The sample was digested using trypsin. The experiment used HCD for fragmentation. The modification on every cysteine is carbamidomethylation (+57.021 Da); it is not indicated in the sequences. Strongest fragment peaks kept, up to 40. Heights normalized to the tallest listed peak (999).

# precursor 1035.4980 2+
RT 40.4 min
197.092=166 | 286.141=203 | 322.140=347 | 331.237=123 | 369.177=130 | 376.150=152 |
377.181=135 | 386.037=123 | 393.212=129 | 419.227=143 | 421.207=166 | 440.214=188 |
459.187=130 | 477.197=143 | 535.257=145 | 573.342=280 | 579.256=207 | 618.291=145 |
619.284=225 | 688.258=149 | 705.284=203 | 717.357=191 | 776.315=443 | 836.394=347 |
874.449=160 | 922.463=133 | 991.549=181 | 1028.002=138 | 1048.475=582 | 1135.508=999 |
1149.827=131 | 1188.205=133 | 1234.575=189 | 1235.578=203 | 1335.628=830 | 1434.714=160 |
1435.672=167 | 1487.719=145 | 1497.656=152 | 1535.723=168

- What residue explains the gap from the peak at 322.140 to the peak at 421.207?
  Measured gap 99.067 versus residue mass 99.068: a match to valine (V).

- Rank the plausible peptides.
  1. TGYVNTVTVSPDGSLCASGGK (confidence 0.99)

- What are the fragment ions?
  * 1135.51 = y12
* 1335.63 = y14
* 1048.48 = y11
* 836.39 = y9
* 322.14 = b3
* 619.28 = b6-17
* 579.26 = y6
* 1235.58 = b12+i
* 717.36 = b7-18
* 1234.58 = b12
* 1535.72 = y16
* 421.21 = b4
* 1434.71 = y15
* 618.29 = b6-18
* 535.26 = b5
* 419.23 = y5
* 377.18 = internal YVN
* 393.21 = a4

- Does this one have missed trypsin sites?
  Count: 0.